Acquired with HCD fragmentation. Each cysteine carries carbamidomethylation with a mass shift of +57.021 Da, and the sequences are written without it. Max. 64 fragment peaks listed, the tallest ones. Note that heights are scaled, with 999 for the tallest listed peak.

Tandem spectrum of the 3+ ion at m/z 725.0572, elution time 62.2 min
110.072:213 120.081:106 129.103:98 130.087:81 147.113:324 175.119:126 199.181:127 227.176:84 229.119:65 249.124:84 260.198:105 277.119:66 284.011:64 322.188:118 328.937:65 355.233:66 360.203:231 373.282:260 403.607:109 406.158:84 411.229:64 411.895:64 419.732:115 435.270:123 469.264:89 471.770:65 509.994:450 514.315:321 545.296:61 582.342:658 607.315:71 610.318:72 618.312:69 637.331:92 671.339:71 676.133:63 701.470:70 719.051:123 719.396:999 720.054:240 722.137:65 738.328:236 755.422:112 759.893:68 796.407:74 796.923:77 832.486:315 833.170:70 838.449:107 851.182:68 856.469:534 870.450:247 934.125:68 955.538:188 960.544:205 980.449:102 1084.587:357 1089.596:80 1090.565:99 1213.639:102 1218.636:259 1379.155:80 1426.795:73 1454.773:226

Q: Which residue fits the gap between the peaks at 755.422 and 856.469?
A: A difference of 101.047 is observed; it matches threonine (T), residue mass 101.048.

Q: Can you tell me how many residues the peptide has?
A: 18 amino acid residues.

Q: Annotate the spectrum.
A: 175.119 = y1 +R | 322.188 = y2 +F | 435.270 = y3 +I | 582.342 = y4 +F | 719.396 = y5 +H | 360.203 = y5(2+) | 832.486 = y6 +L | 960.544 = y7 +Q | 1089.596 = y8 +E | 545.296 = y8(2+) | 1218.636 = y9 +E | 514.315 = b4 | 755.422 = b7 +PGS | 856.469 = b8 +T | 955.538 = b9 +V | 1084.587 = b10 +E | 1213.639 = b11 +E | 607.315 = b11(2+) | 671.339 = b12(2+) +Q | 1454.773 = b13 +L | 796.407 = b14(2+) +H | 838.449 = b8-H2O | 419.732 = b8-H2O(2+) | 469.264 = b9-H2O(2+) | 719.051 = p-H2O(3+) | 229.119 = int VE | 110.072 = H immonium | 120.081 = F immonium

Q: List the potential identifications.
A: RPLFPGSTVEEQLHFIFR (secure)

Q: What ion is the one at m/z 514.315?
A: m/z 514.315 is assigned as b4, that is, the first 4 residues (RPLF), charge 1+.

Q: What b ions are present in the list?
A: b4, b7, b8, b9, b10, b11, b12, b13 and b14.

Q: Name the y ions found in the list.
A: y1, y2, y3, y4, y5, y6, y7, y8 and y9.